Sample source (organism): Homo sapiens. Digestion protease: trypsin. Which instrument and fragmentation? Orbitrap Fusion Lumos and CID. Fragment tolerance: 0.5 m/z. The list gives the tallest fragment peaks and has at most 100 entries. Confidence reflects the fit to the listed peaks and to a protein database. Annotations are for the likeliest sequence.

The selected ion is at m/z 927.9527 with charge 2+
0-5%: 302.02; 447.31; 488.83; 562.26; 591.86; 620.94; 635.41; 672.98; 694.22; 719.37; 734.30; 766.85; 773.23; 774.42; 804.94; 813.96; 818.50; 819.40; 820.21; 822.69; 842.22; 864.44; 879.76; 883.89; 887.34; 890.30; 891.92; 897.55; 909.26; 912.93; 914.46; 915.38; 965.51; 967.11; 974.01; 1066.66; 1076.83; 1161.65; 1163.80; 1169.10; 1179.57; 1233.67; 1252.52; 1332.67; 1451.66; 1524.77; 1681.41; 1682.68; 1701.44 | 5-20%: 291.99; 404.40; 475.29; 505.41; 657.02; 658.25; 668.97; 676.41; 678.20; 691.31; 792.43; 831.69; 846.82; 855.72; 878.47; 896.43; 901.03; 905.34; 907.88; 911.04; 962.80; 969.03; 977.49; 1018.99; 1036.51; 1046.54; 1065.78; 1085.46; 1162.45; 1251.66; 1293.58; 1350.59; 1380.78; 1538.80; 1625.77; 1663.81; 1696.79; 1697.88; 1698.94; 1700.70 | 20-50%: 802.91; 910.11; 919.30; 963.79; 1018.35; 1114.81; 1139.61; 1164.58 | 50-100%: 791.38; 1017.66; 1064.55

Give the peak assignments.
404.40 = b2; 447.31 = a3; 475.29 = b3; 505.41 = y5; 562.26 = b4; 658.25 = b5-H2O; 676.41 = b5; 774.42 = b6-NH3; 791.38 = b6; 792.43 = b6 iso1; 819.40 = y8; 878.47 = b7; 919.30 = precursor-H2O²⁺; 965.51 = b8; 977.49 = y10; 1036.51 = b9; 1046.54 = y11-H2O; 1064.55 = y11; 1161.65 = y12-H2O; 1164.58 = b10; 1179.57 = y12; 1233.67 = b11-H2O; 1251.66 = b11; 1252.52 = b11 iso1; 1293.58 = y13; 1332.67 = b12-H2O; 1350.59 = b12; 1380.78 = y14; 1451.66 = y15; 1524.77 = b14; 1538.80 = y16; 1663.81 = b16-NH3

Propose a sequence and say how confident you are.
[TMT6plex]-SSASNDSSAQSVSSGVR (99%)

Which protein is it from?
Ankyrin repeat domain-containing protein 17 (ANKRD17, O75179), residues 2382 to 2398.

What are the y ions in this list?
y5, y8, y10, y11, y12, y13, y14, y15 and y16.

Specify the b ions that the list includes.
b2, b3, b4, b5, b6, b7, b8, b9, b10, b11, b12 and b14.

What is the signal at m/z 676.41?
Ion b5 is the peak at m/z 676.41: the first 5 residues (SSASN), charge 1+.